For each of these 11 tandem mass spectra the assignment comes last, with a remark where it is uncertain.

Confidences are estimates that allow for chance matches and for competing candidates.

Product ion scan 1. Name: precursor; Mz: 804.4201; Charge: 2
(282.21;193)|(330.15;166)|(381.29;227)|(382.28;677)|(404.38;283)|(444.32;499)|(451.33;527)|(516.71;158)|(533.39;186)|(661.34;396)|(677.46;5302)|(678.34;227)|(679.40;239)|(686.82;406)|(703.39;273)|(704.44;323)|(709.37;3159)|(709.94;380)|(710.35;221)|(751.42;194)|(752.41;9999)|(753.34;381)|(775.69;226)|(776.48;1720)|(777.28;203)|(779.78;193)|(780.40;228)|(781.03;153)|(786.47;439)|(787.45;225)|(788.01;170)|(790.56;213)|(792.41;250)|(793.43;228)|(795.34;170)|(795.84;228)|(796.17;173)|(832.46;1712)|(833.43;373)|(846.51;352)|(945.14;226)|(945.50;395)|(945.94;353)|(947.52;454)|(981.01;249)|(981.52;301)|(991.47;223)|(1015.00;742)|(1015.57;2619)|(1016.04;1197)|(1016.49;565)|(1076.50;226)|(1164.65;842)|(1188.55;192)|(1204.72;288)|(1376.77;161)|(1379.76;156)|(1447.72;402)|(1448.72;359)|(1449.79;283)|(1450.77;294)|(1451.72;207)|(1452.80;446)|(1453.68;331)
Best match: (tmtpro)-VQEN(deam)C(cam)IDLVGR (prob. 70%)
Fragment ions: {"776.48": "b4+", "832.46": "y7+", "1164.65": "b7+", "444.32": "y4+", "947.52": "y8+", "661.34": "b3+", "833.43": "y7+ iso1", "1204.72": "y10+", "404.38": "b1+", "1076.50": "y9+", "777.28": "b4+ iso1", "1376.77": "b9+"}

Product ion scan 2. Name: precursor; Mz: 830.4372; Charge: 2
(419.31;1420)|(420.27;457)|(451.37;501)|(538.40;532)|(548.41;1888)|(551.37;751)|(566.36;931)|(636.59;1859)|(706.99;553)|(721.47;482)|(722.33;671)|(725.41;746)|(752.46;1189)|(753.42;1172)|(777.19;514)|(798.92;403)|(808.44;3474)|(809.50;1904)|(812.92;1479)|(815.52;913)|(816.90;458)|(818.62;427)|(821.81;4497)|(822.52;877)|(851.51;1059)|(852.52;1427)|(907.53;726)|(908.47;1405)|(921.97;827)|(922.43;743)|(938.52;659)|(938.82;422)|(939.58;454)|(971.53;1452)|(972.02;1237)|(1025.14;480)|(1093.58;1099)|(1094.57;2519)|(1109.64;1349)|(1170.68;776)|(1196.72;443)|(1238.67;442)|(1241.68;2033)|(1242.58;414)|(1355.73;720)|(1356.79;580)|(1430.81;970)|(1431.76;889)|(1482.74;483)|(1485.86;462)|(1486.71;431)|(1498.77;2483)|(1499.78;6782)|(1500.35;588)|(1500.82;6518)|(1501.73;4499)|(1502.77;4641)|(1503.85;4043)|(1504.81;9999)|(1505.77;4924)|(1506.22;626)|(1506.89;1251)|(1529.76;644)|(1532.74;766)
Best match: no peptide assigned

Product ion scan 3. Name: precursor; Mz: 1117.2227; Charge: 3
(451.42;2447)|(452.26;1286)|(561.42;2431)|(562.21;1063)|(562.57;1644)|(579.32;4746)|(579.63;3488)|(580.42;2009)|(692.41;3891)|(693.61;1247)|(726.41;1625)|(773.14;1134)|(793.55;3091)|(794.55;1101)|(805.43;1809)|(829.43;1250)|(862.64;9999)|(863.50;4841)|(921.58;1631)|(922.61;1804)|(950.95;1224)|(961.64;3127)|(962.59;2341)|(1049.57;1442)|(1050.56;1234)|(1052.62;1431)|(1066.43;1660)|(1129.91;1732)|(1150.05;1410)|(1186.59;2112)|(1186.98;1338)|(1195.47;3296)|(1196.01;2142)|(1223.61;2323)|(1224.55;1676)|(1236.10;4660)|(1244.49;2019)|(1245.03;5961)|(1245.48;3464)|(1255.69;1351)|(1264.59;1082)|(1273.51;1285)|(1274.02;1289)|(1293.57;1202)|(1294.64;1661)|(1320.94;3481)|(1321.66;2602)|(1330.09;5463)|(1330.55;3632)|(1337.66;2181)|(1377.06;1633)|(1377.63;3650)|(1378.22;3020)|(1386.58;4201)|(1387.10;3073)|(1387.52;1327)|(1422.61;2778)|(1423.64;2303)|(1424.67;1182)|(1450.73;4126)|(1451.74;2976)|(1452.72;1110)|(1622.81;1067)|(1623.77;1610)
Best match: (tmtpro)-LLEDGEDFNLGDALDSSN(deam)SMQTIQK(tmtpro) (prob. 55%); else (tmtpro)-LLEDGEDFN(deam)LGDALDSSNSMQTIQK(tmtpro) (prob. 20%)
Positional isomers that this scan does not fully resolve.
Fragment ions (top candidate): {"1330.09": "b22++", "579.32": "y2+", "1386.58": "b23++", "1450.73": "b10+", "692.41": "y3+", "1320.94": "b22-H2O++", "1195.47": "y19++", "961.64": "b6+ or b15++", "793.55": "y4+", "1451.74": "b10+ iso1", "451.42": "y1+", "561.42": "y2-H2O+", "1223.61": "b8+", "1337.66": "b9+", "1224.55": "b8+ iso1", "921.58": "y5+", "1052.62": "y6+", "693.61": "y3+ iso1", "950.95": "y15++", "794.55": "y4+ iso1", "1622.81": "b12+"}

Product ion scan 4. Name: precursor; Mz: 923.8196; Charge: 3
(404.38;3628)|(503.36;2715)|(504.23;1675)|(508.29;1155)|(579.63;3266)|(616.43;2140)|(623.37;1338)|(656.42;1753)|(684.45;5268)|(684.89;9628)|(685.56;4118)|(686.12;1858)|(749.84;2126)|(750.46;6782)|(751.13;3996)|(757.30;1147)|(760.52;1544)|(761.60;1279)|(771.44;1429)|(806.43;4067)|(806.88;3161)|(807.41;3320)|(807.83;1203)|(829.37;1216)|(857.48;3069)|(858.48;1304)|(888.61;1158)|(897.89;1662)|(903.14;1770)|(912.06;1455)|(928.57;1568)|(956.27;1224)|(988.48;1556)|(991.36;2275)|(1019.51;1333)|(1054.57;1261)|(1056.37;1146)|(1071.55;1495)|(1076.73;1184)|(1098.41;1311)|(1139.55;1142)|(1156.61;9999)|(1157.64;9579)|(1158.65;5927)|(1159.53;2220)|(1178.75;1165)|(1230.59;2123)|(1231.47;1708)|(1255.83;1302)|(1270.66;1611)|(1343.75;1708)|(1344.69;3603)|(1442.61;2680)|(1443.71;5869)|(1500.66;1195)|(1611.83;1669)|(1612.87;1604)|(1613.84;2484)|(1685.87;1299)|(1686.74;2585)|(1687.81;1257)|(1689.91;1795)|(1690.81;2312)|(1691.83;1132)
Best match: (tmtpro)-ENVIFFQQGMLPAMSFDGK(tmtpro) as its M+2 isotope (prob. 90%)
Modified residues: a TMTpro tag on the N-terminus and a TMTpro tag on K19
From protein: UDP-N-acetylhexosamine pyrophosphorylase (UAP1, Q16222)
Fragment ions: {"1156.61": "y8+", "684.45": "b9++", "806.43": "b11++", "857.48": "y5+", "1690.81": "b12-H2O+", "749.84": "b10++", "1611.83": "b11+", "1612.87": "b11+ iso1", "988.48": "y6+", "760.52": "b4+", "623.37": "y3+", "858.48": "y5+ iso1", "1054.57": "b6+", "956.27": "b14++", "508.29": "y2+", "1139.55": "y8-NH3+", "1691.83": "b12-H2O+ iso1"}

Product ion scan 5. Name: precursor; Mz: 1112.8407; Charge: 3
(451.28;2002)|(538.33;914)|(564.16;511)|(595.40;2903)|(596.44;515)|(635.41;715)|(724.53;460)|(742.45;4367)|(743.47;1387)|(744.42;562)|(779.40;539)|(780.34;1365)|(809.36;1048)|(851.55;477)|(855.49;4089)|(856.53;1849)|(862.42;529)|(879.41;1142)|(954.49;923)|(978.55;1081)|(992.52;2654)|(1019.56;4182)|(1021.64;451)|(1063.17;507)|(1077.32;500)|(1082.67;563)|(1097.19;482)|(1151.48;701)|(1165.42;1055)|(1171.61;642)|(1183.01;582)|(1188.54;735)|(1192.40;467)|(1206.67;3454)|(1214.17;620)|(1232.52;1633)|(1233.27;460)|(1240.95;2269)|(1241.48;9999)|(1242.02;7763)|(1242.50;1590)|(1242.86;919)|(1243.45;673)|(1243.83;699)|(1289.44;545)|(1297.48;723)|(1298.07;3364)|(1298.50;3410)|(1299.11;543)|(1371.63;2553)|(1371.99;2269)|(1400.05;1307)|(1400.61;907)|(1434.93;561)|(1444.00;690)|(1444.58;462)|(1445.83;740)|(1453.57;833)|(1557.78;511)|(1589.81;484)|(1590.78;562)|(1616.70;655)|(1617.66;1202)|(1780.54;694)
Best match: (tmtpro)-AYC(cam)YN(deam)GMC(cam)QYYDAQC(cam)QVIFGSK(tmtpro) as its M+1 isotope (prob. 90%)
Modified residues: a TMTpro tag on the N-terminus, carbamidomethylation on C3, deamidation on N5, carbamidomethylation on C8, carbamidomethylation on C15 and a TMTpro tag on K22
From protein: Disintegrin and metalloproteinase domain-containing protein 9 (ADAM9, Q13443)
Fragment ions: {"1241.48": "b17++", "742.45": "y4+", "855.49": "y5+", "595.40": "y3+", "451.28": "y1+", "856.53": "y5+ iso1", "743.47": "y4+ iso1", "1400.05": "b20++", "1165.42": "b7+", "954.49": "y6+", "538.33": "y2+", "1453.57": "b9+", "1151.48": "y16++", "1616.70": "b10+", "1082.67": "y7+", "779.40": "y11++", "862.42": "b4+", "596.44": "y3+ iso1", "851.55": "y12-H2O++"}

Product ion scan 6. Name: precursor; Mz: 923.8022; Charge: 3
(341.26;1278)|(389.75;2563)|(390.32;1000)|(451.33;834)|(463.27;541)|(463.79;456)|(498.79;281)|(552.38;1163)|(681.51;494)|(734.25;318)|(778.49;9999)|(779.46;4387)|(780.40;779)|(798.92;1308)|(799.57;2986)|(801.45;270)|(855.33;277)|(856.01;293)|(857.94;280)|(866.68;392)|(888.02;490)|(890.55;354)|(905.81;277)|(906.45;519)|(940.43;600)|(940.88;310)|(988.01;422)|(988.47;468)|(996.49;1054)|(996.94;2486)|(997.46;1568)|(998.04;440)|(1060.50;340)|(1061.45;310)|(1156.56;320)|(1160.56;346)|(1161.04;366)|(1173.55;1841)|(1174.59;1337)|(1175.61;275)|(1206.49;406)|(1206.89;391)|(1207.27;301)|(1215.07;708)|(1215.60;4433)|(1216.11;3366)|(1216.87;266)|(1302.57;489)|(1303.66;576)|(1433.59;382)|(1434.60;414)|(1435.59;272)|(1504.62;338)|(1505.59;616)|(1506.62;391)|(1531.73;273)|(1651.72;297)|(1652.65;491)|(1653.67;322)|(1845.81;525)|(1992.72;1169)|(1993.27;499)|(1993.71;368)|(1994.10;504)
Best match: NLIPFDQMTIEDLNEAFPETK(tmtpro) (prob. 99%)
Modified residues: a TMTpro tag on K21
Mass error: -2.0 ppm
From protein: ATP synthase peripheral stalk subunit d, mitochondrial (ATP5PD, O75947)
Fragment ions: {"778.49": "y4+", "779.46": "y4+ iso1", "389.75": "y4++", "996.94": "b17++", "1173.55": "b10+", "1174.59": "b10+ iso1", "798.92": "y11++", "341.26": "b3+", "552.38": "y2+", "451.33": "y1+", "1215.07": "y18++", "463.27": "y5++", "906.45": "y13++", "681.51": "y3+", "1302.57": "b11+", "1060.50": "b9+", "1156.56": "b10-NH3+", "498.79": "y6++", "855.33": "y12++"}

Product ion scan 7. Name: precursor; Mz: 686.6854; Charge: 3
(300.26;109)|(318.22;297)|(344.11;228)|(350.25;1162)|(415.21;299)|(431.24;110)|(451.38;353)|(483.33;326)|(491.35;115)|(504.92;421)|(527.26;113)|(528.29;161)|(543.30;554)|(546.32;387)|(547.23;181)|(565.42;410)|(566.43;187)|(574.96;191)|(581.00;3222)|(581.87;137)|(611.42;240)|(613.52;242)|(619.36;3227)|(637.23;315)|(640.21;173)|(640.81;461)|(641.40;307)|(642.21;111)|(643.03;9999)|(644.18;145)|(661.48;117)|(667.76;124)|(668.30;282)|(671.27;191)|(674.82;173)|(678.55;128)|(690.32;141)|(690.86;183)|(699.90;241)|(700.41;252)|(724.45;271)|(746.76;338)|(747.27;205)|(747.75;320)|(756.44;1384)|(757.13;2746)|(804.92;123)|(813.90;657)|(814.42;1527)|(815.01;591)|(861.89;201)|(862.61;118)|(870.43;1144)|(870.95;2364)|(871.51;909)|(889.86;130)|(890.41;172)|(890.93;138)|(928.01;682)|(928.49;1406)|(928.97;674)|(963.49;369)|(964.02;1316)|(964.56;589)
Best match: (tmtpro)-SDNK(tmtpro)DDDIDIDAI as its M+1 isotope (prob. 75%); else (tmtpro)-SDN(deam)K(tmtpro)DDDIDIDAI (prob. 5%)
The extra dalton could be deamidation or an isotope peak.
Fragment ions (top candidate): {"756.44": "b8++", "870.43": "b10++", "928.01": "b11++", "813.90": "b9++", "546.32": "y5+", "963.49": "b12++", "318.22": "y3+", "699.90": "b7++", "547.23": "y5+ iso1"}

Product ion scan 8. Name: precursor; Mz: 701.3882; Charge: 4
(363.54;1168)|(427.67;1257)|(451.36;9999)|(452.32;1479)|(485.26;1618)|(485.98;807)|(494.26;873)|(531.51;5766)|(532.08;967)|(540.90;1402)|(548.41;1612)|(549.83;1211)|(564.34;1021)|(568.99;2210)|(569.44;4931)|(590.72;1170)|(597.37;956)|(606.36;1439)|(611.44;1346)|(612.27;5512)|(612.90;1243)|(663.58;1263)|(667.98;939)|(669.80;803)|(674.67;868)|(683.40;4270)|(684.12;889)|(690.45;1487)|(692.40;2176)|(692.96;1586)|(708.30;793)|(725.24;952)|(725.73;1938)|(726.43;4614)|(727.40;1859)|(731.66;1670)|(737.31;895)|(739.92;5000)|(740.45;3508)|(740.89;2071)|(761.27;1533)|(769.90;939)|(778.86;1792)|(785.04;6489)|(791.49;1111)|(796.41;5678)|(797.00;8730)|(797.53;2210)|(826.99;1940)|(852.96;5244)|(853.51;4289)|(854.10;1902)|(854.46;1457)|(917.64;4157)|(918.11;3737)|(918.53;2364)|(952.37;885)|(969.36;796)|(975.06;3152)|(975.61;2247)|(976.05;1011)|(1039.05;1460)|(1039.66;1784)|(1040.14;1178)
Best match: (tmtpro)-K(tmtpro)LEEEQIILEDQN(deam)C(cam)K(tmtpro) (prob. 95%)
Modified residues: a TMTpro tag on the N-terminus, a TMTpro tag on K1, deamidation on N13, carbamidomethylation on C14 and a TMTpro tag on K15
Mass error: -2.3 ppm
From protein: Myosin-9 (MYH9, P35579)
Fragment ions: {"451.36": "y1+", "796.41": "b8++", "852.96": "b9++", "739.92": "b7++", "726.43": "y3+", "683.40": "b6++", "917.64": "b10++", "975.06": "b11++", "727.40": "y3+ iso1", "452.32": "y1+ iso1", "1039.05": "b12++", "606.36": "y7++", "611.44": "y2+", "969.36": "y5+", "708.30": "y3-H2O+"}

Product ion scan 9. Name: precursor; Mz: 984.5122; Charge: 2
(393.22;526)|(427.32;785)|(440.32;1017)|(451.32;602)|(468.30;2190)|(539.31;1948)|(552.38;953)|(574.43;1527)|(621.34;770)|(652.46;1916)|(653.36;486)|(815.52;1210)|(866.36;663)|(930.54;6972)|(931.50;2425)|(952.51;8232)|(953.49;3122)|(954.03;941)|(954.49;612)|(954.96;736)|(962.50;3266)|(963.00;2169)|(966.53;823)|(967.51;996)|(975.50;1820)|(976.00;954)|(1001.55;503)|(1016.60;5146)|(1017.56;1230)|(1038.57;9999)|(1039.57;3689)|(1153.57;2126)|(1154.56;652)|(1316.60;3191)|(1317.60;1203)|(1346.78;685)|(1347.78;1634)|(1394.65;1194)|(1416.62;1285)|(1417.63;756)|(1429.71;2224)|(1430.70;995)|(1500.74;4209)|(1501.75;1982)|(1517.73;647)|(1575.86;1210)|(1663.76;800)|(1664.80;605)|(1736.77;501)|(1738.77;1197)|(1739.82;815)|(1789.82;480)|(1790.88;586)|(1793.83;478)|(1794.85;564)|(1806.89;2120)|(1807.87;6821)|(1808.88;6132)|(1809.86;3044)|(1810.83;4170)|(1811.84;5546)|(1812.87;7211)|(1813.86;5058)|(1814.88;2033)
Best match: (tmtpro)-YALYDATYETK(tmtpro) and a sodium ion in place of a proton (+21.982 Da), position not fixed by the fragments (prob. 90%)
Fragment ions: {"1038.57": "y6+", "930.54": "b5+", "1500.74": "y10+", "1039.57": "y6+ iso1", "1316.60": "y8+", "931.50": "b5+ iso1", "1429.71": "y9+", "468.30": "b1+", "1153.57": "y7+", "1501.75": "y10+ iso1", "539.31": "b2+", "652.46": "b3+", "975.50": "prec-H2O++", "1416.62": "b9+", "815.52": "b4+", "1317.60": "y8+ iso1", "440.32": "a1+", "967.51": "y5+", "1430.70": "y9+ iso1", "552.38": "y2+", "1417.63": "b9+ iso1", "866.36": "y4+", "1154.56": "y7+ iso1", "1517.73": "b10+", "451.32": "y1+", "1001.55": "b6+", "653.36": "b3+ iso1"}

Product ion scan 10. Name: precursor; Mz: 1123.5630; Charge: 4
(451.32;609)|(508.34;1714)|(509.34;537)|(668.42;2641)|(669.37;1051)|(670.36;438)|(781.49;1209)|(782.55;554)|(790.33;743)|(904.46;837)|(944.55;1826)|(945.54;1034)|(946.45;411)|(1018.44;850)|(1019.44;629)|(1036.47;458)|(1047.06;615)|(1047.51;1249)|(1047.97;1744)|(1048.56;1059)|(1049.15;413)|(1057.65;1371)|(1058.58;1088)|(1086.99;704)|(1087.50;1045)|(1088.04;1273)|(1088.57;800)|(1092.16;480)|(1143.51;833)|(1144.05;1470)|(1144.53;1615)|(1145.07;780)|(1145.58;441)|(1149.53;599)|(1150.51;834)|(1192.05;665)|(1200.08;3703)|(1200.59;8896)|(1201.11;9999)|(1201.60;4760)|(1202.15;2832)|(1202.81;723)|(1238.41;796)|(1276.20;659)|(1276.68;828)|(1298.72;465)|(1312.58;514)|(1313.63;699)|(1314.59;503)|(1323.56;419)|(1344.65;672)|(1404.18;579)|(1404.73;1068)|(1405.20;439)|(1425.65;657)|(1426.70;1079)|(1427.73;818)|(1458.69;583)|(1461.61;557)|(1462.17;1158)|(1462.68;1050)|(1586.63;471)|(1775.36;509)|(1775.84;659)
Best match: (tmtpro)-NMQEPIALHEMDTSN(deam)GVLLPFYDPDTSIIYLC(cam)GK(tmtpro) (prob. 90%)
Modified residues: a TMTpro tag on the N-terminus, deamidation on N15, carbamidomethylation on C32 and a TMTpro tag on K34
Mass error: -2.6 ppm
From protein: Coronin-1C (CORO1C, Q9ULV4)
Fragment ions: {"1201.11": "y18-H2O++ or y18-NH3++", "1200.59": "b19++", "668.42": "y3+", "944.55": "y5+", "508.34": "y2+", "1144.05": "b18++", "1057.65": "y6+", "781.49": "y4+", "1058.58": "y6+ iso1", "669.37": "y3+ iso1", "1087.50": "b17++", "945.54": "y5+ iso1", "904.46": "b5+", "1238.41": "y19++", "790.33": "b4-NH3+", "1047.06": "y15++", "451.32": "y1+", "1404.18": "b22++", "782.55": "y4+ iso1", "509.34": "y2+ iso1"}

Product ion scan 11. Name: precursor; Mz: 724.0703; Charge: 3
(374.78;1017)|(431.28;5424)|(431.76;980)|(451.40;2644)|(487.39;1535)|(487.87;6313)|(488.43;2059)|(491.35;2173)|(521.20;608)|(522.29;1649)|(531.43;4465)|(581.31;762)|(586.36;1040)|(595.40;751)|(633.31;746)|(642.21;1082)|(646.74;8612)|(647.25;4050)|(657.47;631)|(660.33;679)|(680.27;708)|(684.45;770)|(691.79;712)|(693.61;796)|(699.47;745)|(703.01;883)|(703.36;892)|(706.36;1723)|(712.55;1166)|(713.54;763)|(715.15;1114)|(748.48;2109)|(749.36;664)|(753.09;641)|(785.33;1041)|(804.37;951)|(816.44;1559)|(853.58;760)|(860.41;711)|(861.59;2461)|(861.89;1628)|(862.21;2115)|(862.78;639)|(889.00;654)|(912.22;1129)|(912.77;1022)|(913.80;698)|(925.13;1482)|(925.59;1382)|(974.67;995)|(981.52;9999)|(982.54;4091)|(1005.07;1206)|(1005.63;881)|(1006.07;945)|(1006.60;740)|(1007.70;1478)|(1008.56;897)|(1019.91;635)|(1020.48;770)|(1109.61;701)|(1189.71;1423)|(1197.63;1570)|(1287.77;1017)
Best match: (tmtpro)-ALQMLLSQPVTYQAFR (prob. 99%)
Modified residues: a TMTpro tag on the N-terminus
Mass error: -2.3 ppm
From protein: Bcl-2-like protein 13 (BCL2L13, Q9BXK5)
Fragment ions: {"981.52": "y8+", "487.87": "b6++", "431.28": "b5++", "531.43": "b7++", "982.54": "y8+ iso1", "861.59": "b5+", "491.35": "y8++", "748.48": "b4+", "925.13": "b14++", "1189.71": "b8+", "785.33": "y6+", "586.36": "b8-H2O++", "374.78": "b4++", "974.67": "b6+", "703.01": "y12-H2O++", "693.61": "b10++", "595.40": "b8++", "1109.61": "y9+", "749.36": "b4+ iso1", "521.20": "y4+"}

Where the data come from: Sampled organism(s): Homo sapiens. The study examines changes in RNA-binding proteins in malignant pleural mesothelioma using orthogonal organic phase separation (OOPS). Interfaces (RNA-bound proteins) and inputs (total proteome) of three patient-derived mesothelioma cell lines and healthy primary control cells grown under standard conditions were TMT-multiplexed and analysed, with each deposited result covering all cell lines. Experimental condition: material: cultured cells; mixed conditions: mesothelioma patient-derived cell lines 7T, 8T, 13T and healthy primary control cells. Proteins were subjected to digestion with trypsin. Fragmentation: CID; instrument: Orbitrap Fusion Lumos. Fragments were measured at unit resolution, so match them within 0.5 m/z.